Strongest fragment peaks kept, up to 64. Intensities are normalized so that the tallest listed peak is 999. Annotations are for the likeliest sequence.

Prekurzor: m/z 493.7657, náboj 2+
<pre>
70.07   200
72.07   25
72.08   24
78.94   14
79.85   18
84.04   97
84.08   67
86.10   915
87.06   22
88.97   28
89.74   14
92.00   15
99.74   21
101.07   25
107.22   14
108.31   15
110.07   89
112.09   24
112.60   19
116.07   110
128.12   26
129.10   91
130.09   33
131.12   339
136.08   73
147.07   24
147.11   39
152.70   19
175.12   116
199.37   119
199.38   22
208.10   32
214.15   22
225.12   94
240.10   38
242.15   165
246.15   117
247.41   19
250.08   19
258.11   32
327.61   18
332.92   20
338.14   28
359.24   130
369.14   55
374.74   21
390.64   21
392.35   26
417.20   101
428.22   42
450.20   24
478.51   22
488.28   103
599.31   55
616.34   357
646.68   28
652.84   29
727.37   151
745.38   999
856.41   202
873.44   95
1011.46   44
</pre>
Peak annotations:
- 175.12: y1
- 246.15: y2
- 359.24: y3
- 488.28: y4
- 616.34: y5
- 745.38: y6
- 873.44: y7
- 242.15: b2
- 599.31: y5-NH3
- 727.37: y6-H2O
- 856.41: y7-NH3
- 428.22: y7-H2O 2+
- 225.12: b2-NH3
- 214.15: a2
- 240.10: internal QE-H2O
- 258.11: internal QE
- 84.04: imm. E-H2O
- 86.10: imm. L/I
- 101.07: imm. Q
- 112.09: imm. R-NH3
Suggested sequence: LQEQEIAR
Confidence in the match: firm, 99%
PTMs: none
Elemental formula: C41H71N13O15
Monoisotopic mass: 985.5193 Da
Bonds covered: 7 of 7
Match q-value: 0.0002
Observed mass: 985.517 Da
Order not fixed by the main ion series: none

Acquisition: The origin of the sample is Schistosoma mansoni. For digestion, trypsin was used. Instrument used: Q Exactive HF.